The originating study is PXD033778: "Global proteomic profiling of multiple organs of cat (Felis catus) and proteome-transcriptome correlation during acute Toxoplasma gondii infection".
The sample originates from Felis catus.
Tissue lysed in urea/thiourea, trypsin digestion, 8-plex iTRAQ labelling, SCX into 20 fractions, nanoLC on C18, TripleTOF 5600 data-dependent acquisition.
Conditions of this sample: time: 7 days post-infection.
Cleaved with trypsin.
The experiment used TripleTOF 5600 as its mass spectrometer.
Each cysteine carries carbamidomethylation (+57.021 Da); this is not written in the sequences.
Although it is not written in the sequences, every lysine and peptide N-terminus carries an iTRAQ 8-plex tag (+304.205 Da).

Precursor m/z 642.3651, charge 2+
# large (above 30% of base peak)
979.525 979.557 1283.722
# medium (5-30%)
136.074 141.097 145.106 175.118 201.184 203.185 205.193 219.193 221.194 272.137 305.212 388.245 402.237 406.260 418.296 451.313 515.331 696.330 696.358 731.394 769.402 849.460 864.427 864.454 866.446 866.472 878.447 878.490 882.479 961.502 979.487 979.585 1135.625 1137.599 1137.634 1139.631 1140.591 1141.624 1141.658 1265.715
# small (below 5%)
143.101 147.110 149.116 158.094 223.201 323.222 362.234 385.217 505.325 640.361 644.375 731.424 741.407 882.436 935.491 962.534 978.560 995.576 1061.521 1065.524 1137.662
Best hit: TFSEILNR (secure)
Mods: only the fixed ones
Molecular formula: C50[13C]7H94N15[15N]O17
Calculated mass: 1282.7188 Da
Mass error: -2.5 ppm
Intensity explained: 33%
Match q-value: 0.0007
Source protein: AAA+ ATPase domain-containing protein (DYNC1H1, A0ABI7XU61)
Organism: Felis catus
Residues whose order the peaks leave open: none
Interpreted peaks:
y1 175.118
y4 515.331
y5 644.375
y6 731.394
y7 878.490
b1 406.260
b3 640.361
b4 769.402
b5 882.479
b6 995.576
y1-NH3 158.094
y2-NH3 272.137
y3-NH3 385.217
a4 741.407
prec 1283.722
whole tag 305.212